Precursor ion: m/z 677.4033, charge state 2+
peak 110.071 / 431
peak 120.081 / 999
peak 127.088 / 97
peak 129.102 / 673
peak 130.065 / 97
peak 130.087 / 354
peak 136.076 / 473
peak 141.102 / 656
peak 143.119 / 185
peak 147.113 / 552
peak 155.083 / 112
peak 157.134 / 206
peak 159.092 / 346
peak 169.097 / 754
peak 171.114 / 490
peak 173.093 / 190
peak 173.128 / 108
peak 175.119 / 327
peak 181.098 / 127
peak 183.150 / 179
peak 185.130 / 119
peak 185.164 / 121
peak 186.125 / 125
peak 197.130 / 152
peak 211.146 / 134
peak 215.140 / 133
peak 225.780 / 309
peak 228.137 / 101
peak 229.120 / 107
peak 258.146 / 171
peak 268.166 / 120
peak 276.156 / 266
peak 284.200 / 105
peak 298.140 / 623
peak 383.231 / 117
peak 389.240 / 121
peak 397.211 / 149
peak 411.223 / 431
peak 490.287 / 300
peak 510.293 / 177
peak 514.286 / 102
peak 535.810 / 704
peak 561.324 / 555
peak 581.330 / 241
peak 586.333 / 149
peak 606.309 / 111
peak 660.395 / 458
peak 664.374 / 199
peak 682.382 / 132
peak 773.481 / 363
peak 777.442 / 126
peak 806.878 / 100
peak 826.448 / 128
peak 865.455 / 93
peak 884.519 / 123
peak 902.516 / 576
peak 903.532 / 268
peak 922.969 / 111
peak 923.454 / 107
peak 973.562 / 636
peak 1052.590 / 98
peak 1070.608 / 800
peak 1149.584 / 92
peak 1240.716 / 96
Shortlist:
* LGLPAQ[Deamidated]LVATLEK [secure]
Error: +0.4 ppm; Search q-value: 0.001
Ion assignments:
peak 110.071 / 431 [none]
peak 120.081 / 999 [none]
peak 127.088 / 97 [none]
peak 129.102 / 673 [y(1)-H2O]
peak 130.065 / 97 [none]
peak 130.087 / 354 [y(1)-NH3]
peak 136.076 / 473 [none]
peak 141.102 / 656 [int PA-CO]
peak 143.119 / 185 [a(2)]
peak 147.113 / 552 [y(1)]
peak 155.083 / 112 [int AT-H2O]
peak 157.134 / 206 [none]
peak 159.092 / 346 [none]
peak 169.097 / 754 [int PA]
peak 171.114 / 490 [b(2)]
peak 173.093 / 190 [int AT]
peak 173.128 / 108 [none]
peak 175.119 / 327 [none]
peak 181.098 / 127 [none]
peak 183.150 / 179 [int LP-CO]
peak 185.130 / 119 [none]
peak 185.164 / 121 [none]
peak 186.125 / 125 [none]
peak 197.130 / 152 [int TL-H2O]
peak 211.146 / 134 [int LP]
peak 215.140 / 133 [int TL]
peak 225.780 / 309 [none]
peak 228.137 / 101 [none]
peak 229.120 / 107 [none]
peak 258.146 / 171 [y(2)-H2O]
peak 268.166 / 120 [int GLP]
peak 276.156 / 266 [y(2)]
peak 284.200 / 105 [b(3)]
peak 298.140 / 623 [int PAQ[Deamidated]]
peak 383.231 / 117 [none]
peak 389.240 / 121 [y(3)]
peak 397.211 / 149 [none]
peak 411.223 / 431 [int LPAQ[Deamidated]]
peak 490.287 / 300 [y(4)]
peak 510.293 / 177 [int PAQ[Deamidated]LV]
peak 514.286 / 102 [none]
peak 535.810 / 704 [y(10)^2+]
peak 561.324 / 555 [y(5)]
peak 581.330 / 241 [b(6)]
peak 586.333 / 149 [none]
peak 606.309 / 111 [none]
peak 660.395 / 458 [y(6)]
peak 664.374 / 199 [none]
peak 682.382 / 132 [none]
peak 773.481 / 363 [y(7)]
peak 777.442 / 126 [none]
peak 806.878 / 100 [none]
peak 826.448 / 128 [none]
peak 865.455 / 93 [none]
peak 884.519 / 123 [y(8)-H2O]
peak 902.516 / 576 [y(8)]
peak 903.532 / 268 [none]
peak 922.969 / 111 [none]
peak 923.454 / 107 [none]
peak 973.562 / 636 [y(9)]
peak 1052.590 / 98 [y(10)-H2O]
peak 1070.608 / 800 [y(10)]
peak 1149.584 / 92 [none]
peak 1240.716 / 96 [y(12)]

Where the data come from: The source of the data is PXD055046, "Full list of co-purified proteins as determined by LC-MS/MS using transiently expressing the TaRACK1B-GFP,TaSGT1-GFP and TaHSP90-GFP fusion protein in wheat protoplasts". Sample origin: Triticum aestivum. For digestion, trypsin was used. Ion dissociation was performed by HCD.